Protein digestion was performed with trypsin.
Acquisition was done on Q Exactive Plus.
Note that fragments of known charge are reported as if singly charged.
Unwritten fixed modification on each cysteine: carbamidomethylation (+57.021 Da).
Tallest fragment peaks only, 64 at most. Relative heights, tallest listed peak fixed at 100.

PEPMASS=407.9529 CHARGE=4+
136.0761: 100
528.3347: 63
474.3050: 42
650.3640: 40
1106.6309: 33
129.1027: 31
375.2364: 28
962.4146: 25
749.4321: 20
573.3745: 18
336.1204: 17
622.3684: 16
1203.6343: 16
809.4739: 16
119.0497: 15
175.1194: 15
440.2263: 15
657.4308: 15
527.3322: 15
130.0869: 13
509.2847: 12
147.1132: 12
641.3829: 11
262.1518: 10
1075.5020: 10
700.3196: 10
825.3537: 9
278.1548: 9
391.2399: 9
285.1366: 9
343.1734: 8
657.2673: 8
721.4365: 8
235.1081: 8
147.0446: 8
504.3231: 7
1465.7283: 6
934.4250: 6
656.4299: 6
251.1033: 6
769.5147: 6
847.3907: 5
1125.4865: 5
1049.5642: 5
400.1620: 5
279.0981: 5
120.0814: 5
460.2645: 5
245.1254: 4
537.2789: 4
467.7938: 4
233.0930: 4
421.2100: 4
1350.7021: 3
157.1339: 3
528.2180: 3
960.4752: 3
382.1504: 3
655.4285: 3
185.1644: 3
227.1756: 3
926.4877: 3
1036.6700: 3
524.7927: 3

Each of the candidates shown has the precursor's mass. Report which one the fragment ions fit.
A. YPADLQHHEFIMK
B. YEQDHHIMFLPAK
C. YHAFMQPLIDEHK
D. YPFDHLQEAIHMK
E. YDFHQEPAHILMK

E
Tally of matched b and y ions: 4 for A, 2 for B, 2 for C, 3 for D and 11 for E.

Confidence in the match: secure
Marked peaks: 120.08 Imm-F | 129.10 y1-H2O | 130.09 y1-NH3 | 136.08 Imm-Y | 147.11 y1 | 251.10 a2 | 278.15 y2 | 279.10 b2 | 391.24 y3 | 400.16 internal-DFH | 504.32 y4 | 528.22 internal-DFHQ | 641.38 y5 | 809.47 y7 | 1125.49 b9 | 1203.63 y10 | 1350.70 y11 | 1465.73 y12